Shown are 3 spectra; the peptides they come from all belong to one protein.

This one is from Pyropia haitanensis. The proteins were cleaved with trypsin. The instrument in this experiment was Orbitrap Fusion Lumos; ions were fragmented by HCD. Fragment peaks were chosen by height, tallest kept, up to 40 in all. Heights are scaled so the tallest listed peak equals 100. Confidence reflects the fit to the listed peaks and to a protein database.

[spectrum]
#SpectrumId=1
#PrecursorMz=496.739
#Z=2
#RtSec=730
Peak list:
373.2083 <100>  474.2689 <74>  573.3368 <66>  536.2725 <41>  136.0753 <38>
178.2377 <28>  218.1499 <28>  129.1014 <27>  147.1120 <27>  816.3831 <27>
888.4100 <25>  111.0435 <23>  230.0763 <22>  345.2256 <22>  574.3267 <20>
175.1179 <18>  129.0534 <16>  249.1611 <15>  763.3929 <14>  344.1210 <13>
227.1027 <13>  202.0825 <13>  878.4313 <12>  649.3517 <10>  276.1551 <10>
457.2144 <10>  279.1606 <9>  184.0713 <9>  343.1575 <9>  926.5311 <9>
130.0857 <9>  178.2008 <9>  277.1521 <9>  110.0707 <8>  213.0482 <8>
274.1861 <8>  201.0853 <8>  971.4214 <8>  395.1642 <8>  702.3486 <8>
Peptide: NDNLYPEK, 0.99
Fragment annotation: 373.2083 = y3+, 536.2725 = y4+, 136.0753 = imm Y, 129.1014 = y1-H2O+, 147.1120 = y1+, 230.0763 = b2+, 763.3929 = y6+, 344.1210 = b3+, 202.0825 = a2+, 878.4313 = y7+, 649.3517 = y5+, 276.1551 = y2+, 130.0857 = y1-NH3+, 213.0482 = b2-NH3+

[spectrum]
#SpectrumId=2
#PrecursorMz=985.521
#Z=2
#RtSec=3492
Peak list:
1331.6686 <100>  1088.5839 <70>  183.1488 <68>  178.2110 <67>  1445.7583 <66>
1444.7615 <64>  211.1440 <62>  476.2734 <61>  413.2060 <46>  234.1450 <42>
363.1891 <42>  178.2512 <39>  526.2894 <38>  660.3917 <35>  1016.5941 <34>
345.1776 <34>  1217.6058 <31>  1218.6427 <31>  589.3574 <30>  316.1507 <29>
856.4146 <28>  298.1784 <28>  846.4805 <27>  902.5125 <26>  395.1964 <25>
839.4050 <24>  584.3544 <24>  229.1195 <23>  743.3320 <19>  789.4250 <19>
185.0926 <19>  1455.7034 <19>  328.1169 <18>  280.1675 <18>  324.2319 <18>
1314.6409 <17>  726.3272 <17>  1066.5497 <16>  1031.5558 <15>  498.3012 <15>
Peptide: LDSPIINEGELEAIIESK, 0.99
Fragment annotation: 1331.6686 = y12+, 1088.5839 = y10+, 183.1488 = int(PI-CO), 1445.7583 = y13+ iso1, 1444.7615 = y13+, 211.1440 = int(PI), 476.2734 = y4+, 413.2060 = b4+, 234.1450 = y2+, 363.1891 = y3+, 526.2894 = b5+, 660.3917 = y6+, 345.1776 = y3-H2O+, 1217.6058 = y11+, 589.3574 = y5+, 316.1507 = b3+, 298.1784 = int(SPI), 902.5125 = y8+, 395.1964 = b4-H2O+, 229.1195 = b2+, 789.4250 = y7+, 185.0926 = int(SP), 280.1675 = int(SPI-H2O), 1314.6409 = y12-NH3+, 1031.5558 = y9+

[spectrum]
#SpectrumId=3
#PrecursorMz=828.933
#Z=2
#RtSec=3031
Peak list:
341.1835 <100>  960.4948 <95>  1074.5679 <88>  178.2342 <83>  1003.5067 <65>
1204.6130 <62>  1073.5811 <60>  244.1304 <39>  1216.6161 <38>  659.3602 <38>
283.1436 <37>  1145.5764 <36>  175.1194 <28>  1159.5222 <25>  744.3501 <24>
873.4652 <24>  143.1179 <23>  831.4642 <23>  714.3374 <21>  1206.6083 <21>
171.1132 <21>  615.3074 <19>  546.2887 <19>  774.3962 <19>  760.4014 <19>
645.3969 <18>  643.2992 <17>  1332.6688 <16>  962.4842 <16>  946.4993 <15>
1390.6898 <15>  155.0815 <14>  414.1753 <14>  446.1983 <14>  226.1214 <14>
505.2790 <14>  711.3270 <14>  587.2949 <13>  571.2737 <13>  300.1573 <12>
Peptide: LGPGQMISVDIFSHR, 0.99
Fragment annotation: 960.4948 = y8+, 1204.6130 = y10+, 1073.5811 = y9+, 659.3602 = y5+, 283.1436 = int(PGQ), 175.1194 = y1+, 873.4652 = y7+, 143.1179 = a2+, 171.1132 = b2+, 546.2887 = y4+, 774.3962 = y6+, 1332.6688 = y11+

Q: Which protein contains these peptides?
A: Ferredoxin-dependent glutamate synthase (gltB, M9PRB3).